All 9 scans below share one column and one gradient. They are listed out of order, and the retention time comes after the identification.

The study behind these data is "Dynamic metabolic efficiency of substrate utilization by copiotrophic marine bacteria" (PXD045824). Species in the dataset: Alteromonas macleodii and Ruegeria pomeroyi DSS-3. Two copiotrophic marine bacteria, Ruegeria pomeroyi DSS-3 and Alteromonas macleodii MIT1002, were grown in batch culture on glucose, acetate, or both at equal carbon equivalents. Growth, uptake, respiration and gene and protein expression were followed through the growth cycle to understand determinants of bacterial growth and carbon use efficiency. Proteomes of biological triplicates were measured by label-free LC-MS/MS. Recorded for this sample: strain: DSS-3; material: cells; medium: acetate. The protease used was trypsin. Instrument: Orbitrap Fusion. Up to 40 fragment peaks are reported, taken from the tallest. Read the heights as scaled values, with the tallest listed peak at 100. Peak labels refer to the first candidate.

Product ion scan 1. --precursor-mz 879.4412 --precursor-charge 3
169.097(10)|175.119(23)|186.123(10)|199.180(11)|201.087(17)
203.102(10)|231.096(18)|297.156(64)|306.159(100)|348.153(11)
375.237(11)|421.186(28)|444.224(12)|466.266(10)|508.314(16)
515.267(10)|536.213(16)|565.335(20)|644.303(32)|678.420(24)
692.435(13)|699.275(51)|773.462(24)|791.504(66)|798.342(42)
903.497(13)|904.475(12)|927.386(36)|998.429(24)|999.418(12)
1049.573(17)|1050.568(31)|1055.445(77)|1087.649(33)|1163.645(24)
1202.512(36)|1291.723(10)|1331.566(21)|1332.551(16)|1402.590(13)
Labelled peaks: internal PA (169.097), y1 (175.119), a2 (199.180), internal AE (201.087), internal PAQ (297.156), y2 (306.159), internal FAE (348.153), y3 (421.186), internal PAQF (444.224), internal PPTLV (508.314), y4 (536.213), internal PAQFAE (644.303), b7 (692.435), y5 (699.275), b8 (791.504), y6 (798.342), y7 (927.386), y8 (998.429), y9 (1055.445), b11 (1087.649), y10 (1202.512), y11 (1331.566), y12 (1402.590)
Potential peptides:
#1 LIGPPTLVPAQFAEFGAEVYDDMR 0.99
RT (min): 144.9

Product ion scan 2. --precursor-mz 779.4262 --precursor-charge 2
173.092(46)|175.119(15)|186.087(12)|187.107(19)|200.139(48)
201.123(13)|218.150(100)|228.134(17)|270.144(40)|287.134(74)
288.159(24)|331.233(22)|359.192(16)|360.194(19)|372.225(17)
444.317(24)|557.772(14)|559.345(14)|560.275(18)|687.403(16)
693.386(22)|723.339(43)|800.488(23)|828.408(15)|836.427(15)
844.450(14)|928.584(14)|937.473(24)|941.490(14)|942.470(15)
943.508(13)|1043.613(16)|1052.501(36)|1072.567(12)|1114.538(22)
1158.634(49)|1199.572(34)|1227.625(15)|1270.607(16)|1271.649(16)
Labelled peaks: b2 (173.092), internal AN (186.087), y2-H2O (200.139), y2-NH3 (201.123), y2 (218.150), internal NI (228.134), b3 (287.134), y3 (331.233), y4 (444.317), b10 2+ (557.772), y5 (559.345), y6 (687.403), y12 2+ (693.386), y7 (800.488), y8 (928.584), y9 (1043.613), b10 (1114.538), y10 (1158.634), b11 (1227.625)
Potential peptides:
#1 TANIDDKLQDLIAK 0.99
RT (min): 92.9

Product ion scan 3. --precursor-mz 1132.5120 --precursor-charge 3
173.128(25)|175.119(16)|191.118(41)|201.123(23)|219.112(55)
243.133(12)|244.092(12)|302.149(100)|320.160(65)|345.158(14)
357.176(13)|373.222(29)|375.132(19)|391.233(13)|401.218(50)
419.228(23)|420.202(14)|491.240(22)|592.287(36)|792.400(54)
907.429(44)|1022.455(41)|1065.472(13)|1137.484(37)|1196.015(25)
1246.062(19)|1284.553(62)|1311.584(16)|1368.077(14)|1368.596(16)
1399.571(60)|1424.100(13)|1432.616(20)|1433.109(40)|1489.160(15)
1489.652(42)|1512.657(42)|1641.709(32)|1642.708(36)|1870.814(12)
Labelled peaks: internal TV-CO (173.128), y1 (175.119), a2 (191.118), internal TV (201.123), b2 (219.112), internal IE (243.133), internal EN (244.092), b3-H2O (302.149), b3 (320.160), internal NMV (345.158), internal IEN (357.176), internal ENM (375.132), a4 (391.233), b4-H2O (401.218), b4 (419.228), y3 (420.202), y4 (491.240), y5 (592.287), y7 (792.400), y8 (907.429), y9 (1022.455), y10 (1137.484), y20 2+ (1196.015), y11 (1284.553), y23 2+ (1368.077), y12 (1399.571), y24-NH3 2+ (1424.100), y24 2+ (1432.616), y24 2+ isotope (1433.109), y25 2+ (1489.160), y25 2+ isotope (1489.652), y13 (1512.657), y14 (1641.709), y14 isotope (1642.708)
Potential peptides:
#1 FATVIENMVFDEETKELDFDDDSLTANMR 0.99
RT (min): 136.0

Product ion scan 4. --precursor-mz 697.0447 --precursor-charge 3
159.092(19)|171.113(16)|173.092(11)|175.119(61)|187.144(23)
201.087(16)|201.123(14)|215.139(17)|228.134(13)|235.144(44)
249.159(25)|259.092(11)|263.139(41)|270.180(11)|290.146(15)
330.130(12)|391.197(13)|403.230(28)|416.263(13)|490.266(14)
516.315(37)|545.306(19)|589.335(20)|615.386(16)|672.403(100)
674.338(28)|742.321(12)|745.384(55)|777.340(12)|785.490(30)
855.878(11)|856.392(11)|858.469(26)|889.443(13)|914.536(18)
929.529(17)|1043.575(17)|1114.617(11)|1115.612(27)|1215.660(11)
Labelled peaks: internal AV (171.113), internal TA (173.092), y1 (175.119), internal IT-CO (187.144), internal AE (201.087), internal IT (215.139), internal VGA (228.134), a2 (235.144), internal EE (259.092), b2 (263.139), internal LGV (270.180), y2 (290.146), internal AEE (330.130), internal YVGA (391.197), y3 (403.230), b5 (490.266), y4 (516.315), b6 (589.335), y5 (615.386), y6 (672.403), y7 (785.490), y8 (914.536), y9 (1043.575), y10 (1114.617), y11 (1215.660)
Potential peptides:
#1 VYVGAVGDITAEELGVLLDR 0.99
RT (min): 138.5

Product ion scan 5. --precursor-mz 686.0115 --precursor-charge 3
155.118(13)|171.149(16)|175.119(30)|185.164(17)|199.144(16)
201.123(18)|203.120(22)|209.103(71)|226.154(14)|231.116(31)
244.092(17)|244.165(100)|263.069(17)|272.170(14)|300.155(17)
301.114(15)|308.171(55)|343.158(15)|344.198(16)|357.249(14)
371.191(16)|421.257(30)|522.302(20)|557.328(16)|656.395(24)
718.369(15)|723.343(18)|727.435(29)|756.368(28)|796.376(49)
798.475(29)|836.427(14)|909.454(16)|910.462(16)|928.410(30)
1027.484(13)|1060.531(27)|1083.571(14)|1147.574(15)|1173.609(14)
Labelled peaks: internal LS (201.123), b2 (209.103), y2-H2O (226.154), y2 (244.165), internal DM[Oxidation] (263.069), internal AVE (300.155), b3 (308.171), y3 (357.249), internal AAVE (371.191), b4 (421.257), b5 (522.302), y5 (557.328), y6 (656.395), y7 (727.435), b7 (796.376), y8 (798.475), b8 (909.454), b8 isotope (910.462), y10 (1060.531), y11-CH4SO (1083.571), y11 (1147.574)
Potential peptides:
#1 AHVLTC[Carbamidomethyl]NLSDM[Oxidation]AAVEALPK 0.99
RT (min): 85.1

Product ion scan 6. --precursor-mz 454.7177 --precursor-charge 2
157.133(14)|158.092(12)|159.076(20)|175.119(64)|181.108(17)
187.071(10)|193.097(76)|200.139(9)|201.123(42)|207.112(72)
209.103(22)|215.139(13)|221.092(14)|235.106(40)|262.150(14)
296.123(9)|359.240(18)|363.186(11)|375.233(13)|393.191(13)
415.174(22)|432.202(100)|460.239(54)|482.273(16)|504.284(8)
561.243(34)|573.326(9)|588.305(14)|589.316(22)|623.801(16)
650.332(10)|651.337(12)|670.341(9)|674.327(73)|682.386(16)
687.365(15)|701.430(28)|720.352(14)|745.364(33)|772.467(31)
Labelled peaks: y1-NH3 (158.092), y1 (175.119), a2 (207.112), b2 (235.106), y3-NH3 (415.174), y3 (432.202), y4 (561.243), y5 (674.327), y6 (745.364)
Potential peptides:
#1 YALEPC[Carbamidomethyl]R 0.99
RT (min): 53.0

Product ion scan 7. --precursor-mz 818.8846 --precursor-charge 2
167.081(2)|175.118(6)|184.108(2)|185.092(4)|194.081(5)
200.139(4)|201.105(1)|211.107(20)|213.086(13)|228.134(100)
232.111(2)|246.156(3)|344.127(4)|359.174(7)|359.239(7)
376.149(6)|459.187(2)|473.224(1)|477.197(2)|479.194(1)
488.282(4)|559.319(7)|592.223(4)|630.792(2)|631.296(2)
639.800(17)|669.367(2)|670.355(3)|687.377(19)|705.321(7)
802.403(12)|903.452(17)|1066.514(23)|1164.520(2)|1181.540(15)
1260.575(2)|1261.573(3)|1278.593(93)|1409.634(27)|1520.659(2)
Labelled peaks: y1 (175.118), internal PD-CO (185.092), a2 (200.139), b2-NH3 (211.107), internal PD (213.086), b2 (228.134), y2 (246.156), internal MPD (344.127), b3 (359.174), y3 (359.239), internal PDY (376.149), internal PDYT (477.197), y4 (488.282), y5 (559.319), internal PDYTD (592.223), y11-H2O 2+ (630.792), y11-H2O 2+ isotope (631.296), y11 2+ (639.800), y6-H2O (669.367), y6-NH3 (670.355), y6 (687.377), y12 2+ (705.321), y7 (802.403), y8 (903.452), y9 (1066.514), y10-NH3 (1164.520), y10 (1181.540), y11-H2O (1260.575), y11-NH3 (1261.573), y11 (1278.593), y12 (1409.634), y13-NH3 (1520.659)
Potential peptides:
#1 VQMPDYTDQAELAR 0.99
RT (min): 79.8

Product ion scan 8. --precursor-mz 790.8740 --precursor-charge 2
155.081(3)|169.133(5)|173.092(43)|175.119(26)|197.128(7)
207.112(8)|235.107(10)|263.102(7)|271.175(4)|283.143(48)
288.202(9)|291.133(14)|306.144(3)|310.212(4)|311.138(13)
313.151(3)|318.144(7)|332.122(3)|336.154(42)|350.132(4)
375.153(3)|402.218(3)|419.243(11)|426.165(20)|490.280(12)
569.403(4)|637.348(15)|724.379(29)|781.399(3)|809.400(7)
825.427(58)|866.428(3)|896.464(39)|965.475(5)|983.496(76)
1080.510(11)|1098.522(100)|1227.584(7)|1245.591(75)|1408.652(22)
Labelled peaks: b2-H2O (155.081), b2 (173.092), y1 (175.119), internal AY-CO (207.112), internal AY (235.107), internal FD (263.102), y2-NH3 (271.175), internal YF-CO (283.143), y2 (288.202), internal SFA (306.144), internal YF (311.138), b3-H2O (318.144), internal FDS-H2O (332.122), b3 (336.154), internal FDS (350.132), internal DSAT (375.153), y3-NH3 (402.218), y3 (419.243), internal YFD (426.165), y4 (490.280), y5 (637.348), y6 (724.379), y7 (825.427), y8 (896.464), y9 (983.496), y10-H2O (1080.510), y10 (1098.522), y11-H2O (1227.584), y11 (1245.591), y12 (1408.652)
Potential peptides:
#1 TAYFDSATSFAMIR 0.99
RT (min): 108.1

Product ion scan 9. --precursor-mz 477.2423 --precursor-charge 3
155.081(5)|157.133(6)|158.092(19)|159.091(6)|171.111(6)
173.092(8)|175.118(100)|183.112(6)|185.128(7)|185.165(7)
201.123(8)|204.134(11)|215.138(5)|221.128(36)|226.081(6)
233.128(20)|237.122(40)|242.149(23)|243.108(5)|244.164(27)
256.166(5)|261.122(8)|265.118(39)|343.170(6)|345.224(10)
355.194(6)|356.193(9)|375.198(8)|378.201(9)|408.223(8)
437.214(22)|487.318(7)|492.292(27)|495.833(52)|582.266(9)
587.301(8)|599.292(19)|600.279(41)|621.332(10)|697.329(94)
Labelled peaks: y1-NH3 (158.092), y1 (175.118), internal PY-CO (233.128), a2 (237.122), internal LQ (242.149), internal QN (243.108), internal PY (261.122), b2 (265.118), internal LQN (356.193), b3 (378.201), y3 (437.214), y4-H2O (582.266), y4 (600.279), y5 (697.329)
Potential peptides:
#1 TYLQNLPYFDR 0.99
RT (min): 105.3